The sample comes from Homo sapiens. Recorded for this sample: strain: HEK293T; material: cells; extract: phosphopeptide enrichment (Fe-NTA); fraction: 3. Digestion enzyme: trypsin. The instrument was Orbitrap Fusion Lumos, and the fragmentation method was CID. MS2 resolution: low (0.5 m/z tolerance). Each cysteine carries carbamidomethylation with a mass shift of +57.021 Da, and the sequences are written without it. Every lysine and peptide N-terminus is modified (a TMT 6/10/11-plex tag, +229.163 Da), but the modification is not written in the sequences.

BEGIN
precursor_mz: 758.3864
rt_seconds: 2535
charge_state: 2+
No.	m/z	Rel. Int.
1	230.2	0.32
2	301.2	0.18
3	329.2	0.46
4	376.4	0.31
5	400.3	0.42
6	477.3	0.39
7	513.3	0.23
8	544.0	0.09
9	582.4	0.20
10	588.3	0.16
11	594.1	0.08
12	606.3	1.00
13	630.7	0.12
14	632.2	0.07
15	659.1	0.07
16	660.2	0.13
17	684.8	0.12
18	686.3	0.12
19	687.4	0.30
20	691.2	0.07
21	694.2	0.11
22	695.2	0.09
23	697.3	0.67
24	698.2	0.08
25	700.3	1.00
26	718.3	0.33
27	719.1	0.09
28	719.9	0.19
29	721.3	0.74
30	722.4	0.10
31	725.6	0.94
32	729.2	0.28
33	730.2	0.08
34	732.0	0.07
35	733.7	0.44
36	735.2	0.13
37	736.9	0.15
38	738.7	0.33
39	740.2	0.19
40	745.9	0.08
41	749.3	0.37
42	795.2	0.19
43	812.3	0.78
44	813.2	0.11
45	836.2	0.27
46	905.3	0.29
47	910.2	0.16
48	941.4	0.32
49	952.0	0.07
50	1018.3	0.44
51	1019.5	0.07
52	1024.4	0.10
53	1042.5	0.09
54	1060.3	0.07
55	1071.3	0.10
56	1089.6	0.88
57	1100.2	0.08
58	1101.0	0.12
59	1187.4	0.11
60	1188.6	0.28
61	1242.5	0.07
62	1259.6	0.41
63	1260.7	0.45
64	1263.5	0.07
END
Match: VALS[+79.9663]DDETK, secure
PTMs: phosphorylation on S4; Formula: C56[13C]8H109N12[15N]2O25P; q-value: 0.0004; Stretches of unproven order: S4-D5
Ion assignments: 301.2: a1, 329.2: b1, 376.4: y1, 400.3: b2, 477.3: y2, 513.3: b3, 582.4: b4-H3PO4, 588.3: y3-H2O, 594.1: y8(2+), 606.3: y3, 721.3: y4, 722.4: y4 isotope, 749.3: p-H2O(2+), 795.2: b5, 905.3: y6-H3PO4, 941.4: b7-H3PO4, 1042.5: b8-H3PO4, 1089.6: y8-H3PO4, 1187.4: y8